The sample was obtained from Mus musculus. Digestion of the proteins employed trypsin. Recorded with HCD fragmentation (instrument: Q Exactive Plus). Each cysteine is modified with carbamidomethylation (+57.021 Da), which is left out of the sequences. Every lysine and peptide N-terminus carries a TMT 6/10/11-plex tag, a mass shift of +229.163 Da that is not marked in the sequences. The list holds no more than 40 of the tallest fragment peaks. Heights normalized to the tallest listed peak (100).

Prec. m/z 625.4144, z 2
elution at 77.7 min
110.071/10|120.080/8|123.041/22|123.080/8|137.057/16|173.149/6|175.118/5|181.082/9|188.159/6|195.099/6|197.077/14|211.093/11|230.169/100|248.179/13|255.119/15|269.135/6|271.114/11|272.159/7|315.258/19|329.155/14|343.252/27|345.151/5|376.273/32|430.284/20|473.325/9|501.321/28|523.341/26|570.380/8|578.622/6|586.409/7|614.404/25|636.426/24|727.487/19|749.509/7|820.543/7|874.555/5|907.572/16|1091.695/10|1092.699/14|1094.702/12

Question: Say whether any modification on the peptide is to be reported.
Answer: Modifications to report: none.

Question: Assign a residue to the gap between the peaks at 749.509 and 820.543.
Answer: A difference of 71.034 is observed; it matches alanine (A), residue mass 71.037.

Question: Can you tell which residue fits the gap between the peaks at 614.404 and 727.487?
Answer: The residue mass of leucine or isoleucine (L/I) is 113.084, which matches the gap of 113.083.

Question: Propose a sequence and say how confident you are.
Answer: LSALLFK
Confidence: strong
Other candidates: LSAILFK (very weak)

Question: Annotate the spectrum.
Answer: {"imm F": 120.080, "intact tag": 230.169, "int SAL": 272.159, "a1": 315.258, "b1": 343.252, "y1": 376.273, "b2": 430.284, "a3": 473.325, "b3": 501.321, "y2": 523.341, "a4": 586.409, "b4": 614.404, "y3": 636.426, "b5": 727.487, "y4": 749.509, "y5": 820.543, "b6": 874.555, "y6": 907.572}

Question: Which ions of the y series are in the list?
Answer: y1, y2, y3, y4, y5 and y6.

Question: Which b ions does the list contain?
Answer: b1, b2, b3, b4, b5 and b6.

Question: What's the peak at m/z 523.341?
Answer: mz=523.341; ion=y2; description=the last 2 residues (FK), charge 1+

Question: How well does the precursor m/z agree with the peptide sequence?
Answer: The deviation from the calculated m/z of 625.4178 is -5.5 ppm.